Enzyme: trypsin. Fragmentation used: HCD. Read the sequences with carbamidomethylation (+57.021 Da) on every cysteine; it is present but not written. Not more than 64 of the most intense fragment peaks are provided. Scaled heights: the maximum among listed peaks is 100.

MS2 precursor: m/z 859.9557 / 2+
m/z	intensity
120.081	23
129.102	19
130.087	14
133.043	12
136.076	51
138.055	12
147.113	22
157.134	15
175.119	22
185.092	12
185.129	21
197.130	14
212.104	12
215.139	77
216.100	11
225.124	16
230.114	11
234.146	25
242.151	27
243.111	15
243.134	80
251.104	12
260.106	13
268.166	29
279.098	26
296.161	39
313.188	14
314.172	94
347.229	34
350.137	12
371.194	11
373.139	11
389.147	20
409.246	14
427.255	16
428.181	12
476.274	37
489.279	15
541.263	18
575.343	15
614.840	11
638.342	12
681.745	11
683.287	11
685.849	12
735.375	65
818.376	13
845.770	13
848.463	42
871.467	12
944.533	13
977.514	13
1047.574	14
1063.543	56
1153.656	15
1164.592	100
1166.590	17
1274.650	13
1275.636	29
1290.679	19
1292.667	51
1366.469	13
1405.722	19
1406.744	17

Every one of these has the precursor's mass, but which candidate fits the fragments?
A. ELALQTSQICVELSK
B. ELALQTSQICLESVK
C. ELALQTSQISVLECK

A.

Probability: 0.99
Matched peaks: 147.113 y1, 234.146 y2, 347.229 y3, 476.274 y4, 575.343 y5, 735.375 y6, 848.463 y7, 1063.543 y9, 1164.592 y10, 1292.667 y11, 1405.722 y12, 243.134 b2, 314.172 b3, 427.255 b4, 871.467 b8, 129.102 y1-H2O, 130.087 y1-NH3, 1274.650 y11-H2O, 1275.636 y11-NH3, 225.124 b2-H2O, 296.161 b3-H2O, 409.246 b4-H2O, 638.342 b6-H2O, 215.139 a2, 157.134 int(LA-CO), 185.129 int(LA), 212.104 int(QT-H2O), 216.100 int(SQ), 230.114 int(QT), 242.151 int(LQ), 260.106 int(CV), 313.188 int(ALQ), 389.147 int(CVE), 133.043 immonium C(cam)